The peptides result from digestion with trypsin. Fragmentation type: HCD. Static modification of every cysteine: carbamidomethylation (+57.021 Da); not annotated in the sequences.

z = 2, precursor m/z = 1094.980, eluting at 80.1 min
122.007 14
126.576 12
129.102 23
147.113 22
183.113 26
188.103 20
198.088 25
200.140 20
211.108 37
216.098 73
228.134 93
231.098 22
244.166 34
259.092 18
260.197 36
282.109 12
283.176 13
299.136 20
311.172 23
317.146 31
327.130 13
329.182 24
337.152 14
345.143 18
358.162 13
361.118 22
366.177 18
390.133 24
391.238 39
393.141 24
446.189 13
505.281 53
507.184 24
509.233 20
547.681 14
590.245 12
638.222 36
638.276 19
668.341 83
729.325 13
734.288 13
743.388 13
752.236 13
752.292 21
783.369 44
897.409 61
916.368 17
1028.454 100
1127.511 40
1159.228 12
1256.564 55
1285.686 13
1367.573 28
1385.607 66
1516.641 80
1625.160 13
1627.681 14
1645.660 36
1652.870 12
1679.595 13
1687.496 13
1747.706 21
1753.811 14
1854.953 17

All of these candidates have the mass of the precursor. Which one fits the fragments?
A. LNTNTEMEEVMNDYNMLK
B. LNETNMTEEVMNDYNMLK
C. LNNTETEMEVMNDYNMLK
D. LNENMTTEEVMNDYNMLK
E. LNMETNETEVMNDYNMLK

Result: A, LNTNTEMEEVMNDYNMLK. b and y ions with a match: 14 for A, 12 for B, 12 for C, 12 for D and 11 for E.

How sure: very strong
Explained peaks: 129.10 = y1-H2O, 147.11 = y1, 188.10 = int NT-CO, 198.09 = int NT-H2O, 200.14 = a2, 211.11 = b2-NH3, 216.10 = int NT, 228.13 = b2, 231.10 = int TE, 259.09 = int EE, 260.20 = y2, 299.14 = int TNT-H2O, 311.17 = b3-H2O, 317.15 = int TNT, 327.13 = int NTE-H2O, 329.18 = b3, 345.14 = int NTE, 358.16 = int EEV, 361.12 = int MND, 390.13 = int EME, 391.24 = y3, 393.14 = int NDY, 446.19 = int TNTE, 505.28 = y4, 507.18 = int NDYN, 668.34 = y5, 783.37 = y6, 897.41 = y7, 916.37 = b8-NH3, 1028.45 = y8, 1127.51 = y9, 1256.56 = y10, 1385.61 = y11, 1516.64 = y12, 1627.68 = y13-H2O